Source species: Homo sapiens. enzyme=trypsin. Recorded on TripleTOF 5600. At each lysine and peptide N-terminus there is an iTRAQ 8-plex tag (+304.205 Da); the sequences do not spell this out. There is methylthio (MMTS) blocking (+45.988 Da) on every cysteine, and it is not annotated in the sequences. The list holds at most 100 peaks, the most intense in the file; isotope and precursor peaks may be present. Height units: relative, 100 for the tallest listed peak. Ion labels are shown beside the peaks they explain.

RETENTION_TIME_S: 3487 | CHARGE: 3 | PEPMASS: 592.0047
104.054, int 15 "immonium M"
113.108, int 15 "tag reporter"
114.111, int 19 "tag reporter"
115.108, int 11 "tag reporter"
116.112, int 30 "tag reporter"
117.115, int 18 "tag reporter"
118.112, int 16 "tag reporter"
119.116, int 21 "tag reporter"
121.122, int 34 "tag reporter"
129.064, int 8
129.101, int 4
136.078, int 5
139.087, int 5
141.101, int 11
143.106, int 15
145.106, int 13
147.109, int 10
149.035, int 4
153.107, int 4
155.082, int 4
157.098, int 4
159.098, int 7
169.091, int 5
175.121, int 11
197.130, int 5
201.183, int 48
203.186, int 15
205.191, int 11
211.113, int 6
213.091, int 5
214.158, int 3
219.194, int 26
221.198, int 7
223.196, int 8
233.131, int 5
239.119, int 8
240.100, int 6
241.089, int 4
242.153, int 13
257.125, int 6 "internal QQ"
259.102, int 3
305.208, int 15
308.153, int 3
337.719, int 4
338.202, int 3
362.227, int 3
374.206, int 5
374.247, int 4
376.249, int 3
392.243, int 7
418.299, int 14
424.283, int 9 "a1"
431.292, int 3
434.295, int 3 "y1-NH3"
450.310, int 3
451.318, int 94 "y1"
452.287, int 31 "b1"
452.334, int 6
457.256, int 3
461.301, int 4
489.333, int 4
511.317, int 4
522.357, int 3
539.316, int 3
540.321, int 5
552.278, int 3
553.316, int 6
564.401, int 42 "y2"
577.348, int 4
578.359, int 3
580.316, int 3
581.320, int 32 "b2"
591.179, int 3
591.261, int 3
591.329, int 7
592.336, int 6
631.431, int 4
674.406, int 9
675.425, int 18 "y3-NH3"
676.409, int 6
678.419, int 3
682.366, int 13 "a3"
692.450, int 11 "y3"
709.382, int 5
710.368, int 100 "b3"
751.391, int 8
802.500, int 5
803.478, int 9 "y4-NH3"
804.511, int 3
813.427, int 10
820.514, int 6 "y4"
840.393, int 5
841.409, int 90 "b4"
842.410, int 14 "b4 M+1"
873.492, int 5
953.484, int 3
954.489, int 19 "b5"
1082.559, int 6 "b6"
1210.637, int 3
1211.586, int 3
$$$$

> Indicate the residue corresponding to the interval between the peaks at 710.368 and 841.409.
The interval measures 131.041 and matches methionine (M), residue mass 131.040.

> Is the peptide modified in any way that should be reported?
No, nothing to report.

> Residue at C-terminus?
K = lysine.

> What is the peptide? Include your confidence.
FEEMIQQIK
Confidence: very high

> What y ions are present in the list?
y1, y2, y3 and y4.

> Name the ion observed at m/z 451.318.
Ion: y1. m/z: 451.318. Corresponds to the last residue (K), charge 1+.

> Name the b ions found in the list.
b1, b2, b3, b4, b5 and b6.